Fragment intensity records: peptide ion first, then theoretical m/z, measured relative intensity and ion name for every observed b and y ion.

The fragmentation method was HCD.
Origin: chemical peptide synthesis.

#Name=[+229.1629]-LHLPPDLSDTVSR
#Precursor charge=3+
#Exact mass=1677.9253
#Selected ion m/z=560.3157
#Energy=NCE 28
mz | Abund [%] | assignment
--- | --- | ---
1086.543 | 2 | y_10
989.490 | 7 | y_9
892.437 | 2 | y_8
777.410 | 2 | y_7
664.326 | 4 | y_6
609.340 | 1 | b_9^2+
600.317 | 1 | y_11^2+
593.397 | 38 | b_3
577.294 | 2 | y_5
543.775 | 100 | y_10^2+
508.311 | 2 | b_7^2+
495.249 | 5 | y_9^2+
480.313 | 16 | b_2
462.267 | 2 | y_4
451.768 | 6 | b_6^2+
345.729 | 7 | b_4^2+
343.254 | 2 | b_1
297.202 | 6 | b_3^2+
240.660 | 2 | b_2^2+

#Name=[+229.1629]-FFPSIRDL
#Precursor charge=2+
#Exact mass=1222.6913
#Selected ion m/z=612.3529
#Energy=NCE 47
mz | Abund [%] | assignment
--- | --- | ---
847.467 | 6 | y_7
821.476 | 4 | b_5
708.392 | 35 | b_4
700.399 | 15 | y_6
621.360 | 7 | b_3
603.346 | 4 | y_5
546.806 | 2 | b_7^2+
524.307 | 100 | b_2
516.314 | 5 | y_4
489.292 | 4 | b_6^2+
403.230 | 13 | y_3
377.239 | 95 | b_1
247.129 | 5 | y_2
132.102 | 6 | y_1

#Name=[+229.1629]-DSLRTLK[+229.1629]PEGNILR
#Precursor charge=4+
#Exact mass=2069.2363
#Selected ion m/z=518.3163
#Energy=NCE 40
mz | Abund [%] | assignment
--- | --- | ---
915.546 | 1 | b_6
835.486 | 5 | b_11^2+
798.447 | 22 | y_7
701.394 | 14 | y_6
634.898 | 3 | y_9^2+
632.715 | 8 | b_13^3+
595.021 | 4 | b_12^3+
578.356 | 7 | y_8^2+
576.023 | 4 | y_13^3+
572.352 | 12 | y_5
557.326 | 15 | b_11^3+
545.313 | 10 | b_3
519.312 | 100 | b_10^3+
500.305 | 3 | b_9^3+
458.277 | 3 | b_6^2+
432.229 | 16 | b_2
424.940 | 5 | b_7^3+
401.287 | 1 | y_3
399.727 | 4 | y_7^2+
351.211 | 7 | b_4^2+
345.197 | 26 | b_1
288.203 | 3 | y_2
175.119 | 58 | y_1

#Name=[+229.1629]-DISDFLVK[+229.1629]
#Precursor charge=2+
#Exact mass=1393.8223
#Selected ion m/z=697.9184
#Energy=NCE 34
mz | Abund [%] | assignment
--- | --- | ---
1050.640 | 15 | y_7
1019.561 | 23 | b_7
937.556 | 20 | y_6
920.493 | 29 | b_6
850.524 | 11 | y_5
807.409 | 23 | b_5
735.497 | 68 | y_4
660.340 | 100 | b_4
588.428 | 19 | y_3
545.313 | 15 | b_3
475.344 | 38 | y_2
458.281 | 29 | b_2
376.276 | 92 | y_1
345.197 | 60 | b_1

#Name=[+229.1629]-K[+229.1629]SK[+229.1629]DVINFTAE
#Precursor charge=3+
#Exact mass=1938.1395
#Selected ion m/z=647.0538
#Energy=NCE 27
mz | Abund [%] | assignment
--- | --- | ---
896.550 | 27 | b_10^2+
861.032 | 64 | b_9^2+
810.508 | 73 | b_8^2+
736.974 | 100 | b_7^2+
679.952 | 59 | b_6^2+
623.410 | 36 | b_5^2+
581.257 | 5 | y_5
573.876 | 91 | b_4^2+
467.214 | 9 | y_4
320.145 | 23 | y_3
294.218 | 9 | b_1^2+
219.098 | 91 | y_2
148.060 | 73 | y_1

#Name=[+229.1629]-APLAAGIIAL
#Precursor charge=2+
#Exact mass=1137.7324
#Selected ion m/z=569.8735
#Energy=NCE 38
mz | Abund [%] | assignment
--- | --- | ---
936.608 | 2 | b_8
823.524 | 38 | b_7
710.440 | 100 | b_6
653.418 | 9 | b_5
582.381 | 18 | b_4
511.344 | 6 | b_3
398.260 | 1 | b_2
316.223 | 1 | y_3
301.207 | 8 | b_1
203.139 | 8 | y_2
132.102 | 5 | y_1